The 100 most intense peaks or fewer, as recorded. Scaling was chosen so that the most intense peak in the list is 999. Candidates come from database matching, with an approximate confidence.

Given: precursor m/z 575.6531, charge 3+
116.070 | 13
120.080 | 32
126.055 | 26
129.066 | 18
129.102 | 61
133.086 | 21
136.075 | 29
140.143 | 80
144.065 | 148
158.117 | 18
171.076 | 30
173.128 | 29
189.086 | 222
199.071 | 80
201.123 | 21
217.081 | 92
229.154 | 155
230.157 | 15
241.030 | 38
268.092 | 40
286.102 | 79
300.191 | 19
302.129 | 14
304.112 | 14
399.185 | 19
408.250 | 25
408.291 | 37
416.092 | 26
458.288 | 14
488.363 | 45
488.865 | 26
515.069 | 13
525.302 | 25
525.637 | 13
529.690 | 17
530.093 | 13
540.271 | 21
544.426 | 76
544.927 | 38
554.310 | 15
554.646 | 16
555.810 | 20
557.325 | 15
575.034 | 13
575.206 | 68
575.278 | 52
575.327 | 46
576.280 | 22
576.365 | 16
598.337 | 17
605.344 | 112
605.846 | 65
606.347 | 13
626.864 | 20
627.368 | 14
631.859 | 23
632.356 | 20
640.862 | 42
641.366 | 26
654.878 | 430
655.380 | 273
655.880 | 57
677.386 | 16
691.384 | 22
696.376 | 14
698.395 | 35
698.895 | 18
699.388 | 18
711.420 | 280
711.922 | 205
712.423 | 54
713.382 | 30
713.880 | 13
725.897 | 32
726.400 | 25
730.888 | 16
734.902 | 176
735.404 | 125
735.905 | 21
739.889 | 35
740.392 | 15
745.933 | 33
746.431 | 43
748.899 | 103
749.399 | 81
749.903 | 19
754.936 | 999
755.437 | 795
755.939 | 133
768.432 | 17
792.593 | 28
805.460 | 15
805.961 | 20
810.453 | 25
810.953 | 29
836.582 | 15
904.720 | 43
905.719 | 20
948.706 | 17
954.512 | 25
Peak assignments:
mz,ion
229.154,y2
300.191,y3
525.302,y5
768.432,y7
954.512,y8
555.810,y9++
605.344,y10++
654.878,y11++
711.420,y12++
754.936,y13++
805.460,y14++
217.081,b2
304.112,b3
713.382,b12++
748.899,b13++
745.933,y13-H2O++
199.071,b2-H2O
286.102,b3-H2O
399.185,b4-H2O
739.889,b13-H2O++
189.086,a2
173.128,int SI-CO
201.123,int SI
230.157,y2 isotope
605.846,y10++ isotope
606.347,y10++ 2nd isotope
655.380,y11++ isotope
655.880,y11++ 2nd isotope
711.922,y12++ isotope
712.423,y12++ 2nd isotope
713.880,b12++ isotope
740.392,b13-H2O++ isotope
746.431,y13-H2O++ isotope
749.399,b13++ isotope
749.903,b13++ 2nd isotope
755.437,y13++ isotope
755.939,y13++ 2nd isotope
805.961,y14++ isotope
Matches:
* DTSIVVRWSRPQAPI | high
Error: +0.3 ppm; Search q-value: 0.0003; Source protein: Fibronectin (FN1, P02751); Species: Homo sapiens; Precursor neutral mass: 1723.937 Da; Order taken from the database: S9-R10, P11-Q12, P14-I15

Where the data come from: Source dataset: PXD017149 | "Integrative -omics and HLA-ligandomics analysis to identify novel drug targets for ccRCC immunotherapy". The sample analysed here came from Homo sapiens. HLA class I (W6/32) and class II (Tü39, L243) peptide complexes immunoaffinity purified from tissue; peptides analysed by reversed-phase nanoLC-MS/MS on LTQ Orbitrap, five technical replicates per sample; Proteome Discoverer search, unspecific cleavage, 5% FDR. Experimental condition: material: tumor tissue; clinical group: clear cell renal cell carcinoma; extract: HLA class II peptides (Tü39 and L243 immunoprecipitation). Data were acquired on peptides that had not been treated with a protease. MS instrument: LTQ Orbitrap | fragmentation: HCD.